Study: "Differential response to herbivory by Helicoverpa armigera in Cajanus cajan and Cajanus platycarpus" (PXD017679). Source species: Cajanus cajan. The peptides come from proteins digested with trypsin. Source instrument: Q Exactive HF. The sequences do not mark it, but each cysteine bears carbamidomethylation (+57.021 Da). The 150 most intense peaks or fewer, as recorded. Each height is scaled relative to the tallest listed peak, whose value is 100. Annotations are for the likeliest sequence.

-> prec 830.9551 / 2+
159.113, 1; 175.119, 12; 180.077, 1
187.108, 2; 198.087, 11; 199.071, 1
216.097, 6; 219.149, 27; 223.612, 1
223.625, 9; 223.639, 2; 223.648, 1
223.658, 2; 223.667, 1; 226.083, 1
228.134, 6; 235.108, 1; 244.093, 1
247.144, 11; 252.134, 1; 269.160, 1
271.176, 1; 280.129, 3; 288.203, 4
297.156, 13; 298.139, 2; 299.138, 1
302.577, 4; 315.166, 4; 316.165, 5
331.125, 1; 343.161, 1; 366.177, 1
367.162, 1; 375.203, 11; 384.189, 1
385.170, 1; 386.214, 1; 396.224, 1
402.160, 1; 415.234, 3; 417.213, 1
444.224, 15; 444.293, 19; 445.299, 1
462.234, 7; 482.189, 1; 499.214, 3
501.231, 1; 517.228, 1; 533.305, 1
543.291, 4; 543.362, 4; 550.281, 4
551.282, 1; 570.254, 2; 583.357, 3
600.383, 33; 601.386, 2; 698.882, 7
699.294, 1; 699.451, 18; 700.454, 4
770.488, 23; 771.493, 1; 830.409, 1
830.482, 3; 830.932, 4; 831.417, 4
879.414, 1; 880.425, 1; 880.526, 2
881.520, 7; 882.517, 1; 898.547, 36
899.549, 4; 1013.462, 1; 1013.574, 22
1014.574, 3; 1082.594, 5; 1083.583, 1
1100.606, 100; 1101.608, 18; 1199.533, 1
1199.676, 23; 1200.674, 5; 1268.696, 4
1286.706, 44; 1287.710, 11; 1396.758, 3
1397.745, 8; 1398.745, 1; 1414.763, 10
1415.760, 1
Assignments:
- int. SV-CO, 159.113
- y_1, 175.119
- int. SV, 187.108
- int. QS-H2O, 198.087
- int. QS, 216.097
- a_2, 219.149
- int. VQ, 228.134
- int. DQ, 244.093
- b_2, 247.144
- y_2-NH3, 271.176
- y_2, 288.203
- int. VQS-H2O, 297.156
- int. VQS, 315.166
- int. SDQ, 331.125
- b_3, 375.203
- int. SDQA, 402.160
- b_4-H2O, 444.224
- y_4, 444.293
- y_4 isotope, 445.299
- b_4, 462.234
- b_5-H2O, 543.291
- y_5, 543.362
- y_6-NH3, 583.357
- y_6, 600.383
- y_6 isotope, 601.386
- y_14-H2O(2+), 698.882
- y_7, 699.451
- y_7 isotope, 700.454
- y_8, 770.488
- y_8 isotope, 771.493
- y_9-NH3, 881.520
- y_9-NH3 isotope, 882.517
- y_9, 898.547
- y_9 isotope, 899.549
- y_10, 1013.574
- y_10 isotope, 1014.574
- y_11-H2O, 1082.594
- y_11-NH3, 1083.583
- y_11, 1100.606
- y_11 isotope, 1101.608
- y_12, 1199.676
- y_12 isotope, 1200.674
- y_13-H2O, 1268.696
- y_13, 1286.706
- y_13 isotope, 1287.710
- y_14-H2O, 1396.758
- y_14-NH3, 1397.745
- y_14-NH3 isotope, 1398.745
- y_14, 1414.763
- y_14 isotope, 1415.760
Candidate peptides:
1. FVQSVSDQAVGVGVIR - 99%
Intensity explained: 87%; Protein's organism: Cajanus cajan; Precursor neutral mass: 1659.896 Da